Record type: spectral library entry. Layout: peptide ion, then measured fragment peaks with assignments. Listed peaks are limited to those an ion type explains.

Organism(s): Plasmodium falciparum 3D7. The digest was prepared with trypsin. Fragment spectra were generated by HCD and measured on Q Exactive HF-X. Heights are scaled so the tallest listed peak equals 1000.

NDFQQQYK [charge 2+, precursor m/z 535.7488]
88.040 (1000)[D immonium]  129.103 (967)[y1-H2O]  147.113 (922)[y1]  120.081 (842)[F immonium]  230.078 (830)[b2]
202.083 (582)[a2]  87.056 (530)[a1]  84.082 (508)[K-NH3 immonium]  841.418 (455)[y6]  677.334 (442)[y5-NH3]
310.176 (431)[y2]  549.269 (392)[y4-NH3]  694.354 (334)[y5]  377.146 (302)[b3]  421.211 (246)[y6++]
438.236 (191)[y3]
How sure: 99%